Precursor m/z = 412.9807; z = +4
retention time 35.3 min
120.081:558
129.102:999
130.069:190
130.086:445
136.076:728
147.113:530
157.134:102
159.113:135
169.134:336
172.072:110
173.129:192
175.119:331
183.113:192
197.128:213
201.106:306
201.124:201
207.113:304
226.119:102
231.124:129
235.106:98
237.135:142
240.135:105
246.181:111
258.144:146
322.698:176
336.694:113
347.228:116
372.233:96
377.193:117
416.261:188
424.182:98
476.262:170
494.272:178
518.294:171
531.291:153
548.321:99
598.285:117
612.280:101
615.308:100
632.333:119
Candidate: EKHVPVVEVNGNTVK, probability 99%
Mods: none | Chemical formula: C72H121N21O23 | Calculated mass: 1647.8944 Da | Precursor mass error: -0.4 ppm | Intensity explained: 39% | Bonds covered: 7 of 14 | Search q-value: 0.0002 | Protein: Desulfoferrodoxin/neelaredoxin (TDE_1754, Q73LV8) | Residues: 48-62 | Taxon: Treponema denticola | Precursor neutral mass: 1647.894 Da
Marked peaks: y1 147.113; y2 246.181; y3 347.228; y5 518.294; y6 632.333; b2 258.144; b4 494.272; y1-H2O 129.102; y1-NH3 130.086; y6-NH3 615.308; b2-H2O 240.135; b3-H2O 377.193; b4-H2O 476.262; b6-H2O 2+ 336.694

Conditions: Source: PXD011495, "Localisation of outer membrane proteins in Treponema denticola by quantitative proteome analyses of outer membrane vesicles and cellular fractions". The sample under study is from Treponema denticola ATCC 35405. Experimental condition: strain: ATCC 35405. Peptides were produced with trypsin as the protease. Mass spectrometer: Q Exactive.